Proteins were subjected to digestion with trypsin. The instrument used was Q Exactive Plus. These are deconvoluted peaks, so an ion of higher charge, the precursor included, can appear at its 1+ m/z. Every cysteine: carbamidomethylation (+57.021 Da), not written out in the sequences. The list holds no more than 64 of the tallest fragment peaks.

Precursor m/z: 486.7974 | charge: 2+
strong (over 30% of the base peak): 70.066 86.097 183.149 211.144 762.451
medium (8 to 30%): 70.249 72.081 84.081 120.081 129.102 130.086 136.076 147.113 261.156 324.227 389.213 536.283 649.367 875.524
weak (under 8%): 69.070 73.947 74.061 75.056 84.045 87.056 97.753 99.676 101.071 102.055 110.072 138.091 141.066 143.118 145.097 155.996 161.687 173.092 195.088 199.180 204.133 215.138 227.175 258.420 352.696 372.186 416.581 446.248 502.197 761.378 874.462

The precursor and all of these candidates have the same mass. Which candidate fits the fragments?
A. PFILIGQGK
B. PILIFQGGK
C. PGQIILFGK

Answer: B
Compare the matched b and y ions: 4 for A, 10 for B and 3 for C.

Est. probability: 99%
Fragment matches: y1 = 147.11, y2 = 204.13, y3 = 261.16, y4 = 389.21, y5 = 536.28, y6 = 649.37, y7 = 762.45, y8 = 875.52, b2 = 211.14, b3 = 324.23, y1-H2O = 129.10, y1-NH3 = 130.09, y4-NH3 = 372.19, a2 = 183.15, int. IL-CO = 199.18, int. IL = 227.18, P immonium = 70.07, Q-NH3 immonium = 84.05, K-NH3 immonium = 84.08, L/I immonium = 86.10, Q immonium = 101.07, F immonium = 120.08